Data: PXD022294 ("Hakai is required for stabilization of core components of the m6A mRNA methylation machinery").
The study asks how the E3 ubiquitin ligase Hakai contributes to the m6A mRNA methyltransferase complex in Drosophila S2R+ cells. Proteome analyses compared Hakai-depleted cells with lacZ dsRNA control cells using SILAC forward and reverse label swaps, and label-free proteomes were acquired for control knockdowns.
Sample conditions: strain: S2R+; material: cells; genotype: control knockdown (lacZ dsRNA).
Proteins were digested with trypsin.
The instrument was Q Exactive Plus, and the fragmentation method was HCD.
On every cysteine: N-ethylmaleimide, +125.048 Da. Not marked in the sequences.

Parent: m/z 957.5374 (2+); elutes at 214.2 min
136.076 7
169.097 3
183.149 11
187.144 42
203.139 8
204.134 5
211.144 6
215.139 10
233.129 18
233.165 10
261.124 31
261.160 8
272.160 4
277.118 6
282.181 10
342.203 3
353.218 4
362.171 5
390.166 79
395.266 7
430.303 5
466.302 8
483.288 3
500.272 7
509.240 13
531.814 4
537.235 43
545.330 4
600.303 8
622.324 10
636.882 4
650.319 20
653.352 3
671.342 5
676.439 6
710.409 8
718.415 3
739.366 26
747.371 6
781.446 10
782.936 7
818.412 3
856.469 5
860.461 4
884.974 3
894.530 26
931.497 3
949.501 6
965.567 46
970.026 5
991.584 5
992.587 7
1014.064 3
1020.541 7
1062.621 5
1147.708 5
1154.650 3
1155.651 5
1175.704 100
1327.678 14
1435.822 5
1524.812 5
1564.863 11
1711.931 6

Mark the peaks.
203.139,y(2)
739.366,y(6)
949.501,y(8)
1020.541,y(9)
500.272,b(4)
710.409,b(6)
781.446,b(7)
894.530,b(8)
965.567,b(9)
483.288,b(9)^2
1062.621,b(10)
531.814,b(10)^2
1175.704,b(11)
636.882,b(12)^2
1435.822,b(13)
718.415,b(13)^2
1564.863,b(14)
782.936,b(14)^2
1711.931,b(15)
856.469,b(15)^2
931.497,y(8)-18
353.218,b(3)-18
1147.708,a(11)
169.097,int. AP
183.149,int. PI-28
211.144,int. PI
233.129,int. PY-28
233.165,int. FI-28
261.124,int. PY
261.160,int. FI
277.118,int. EF
282.181,int. PIA
390.166,int. PYE
395.266,int. PIAL
466.302,int. PIALA
537.235,int. PYEF
600.303,int. PIPYE
650.319,int. PYEFI
747.371,int. PIPYEF
136.076,imm Y

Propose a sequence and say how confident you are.
KLEEPIALAPIPYEFIA - almost certain, 99%

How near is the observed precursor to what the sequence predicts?
Expected m/z 957.5348; deviation +2.7 ppm.

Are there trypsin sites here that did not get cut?
1, after K1.

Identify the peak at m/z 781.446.
m/z 781.446 is b(7): the first 7 residues (KLEEPIA), charge 1+.

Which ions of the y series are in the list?
y2, y6, y8 and y9.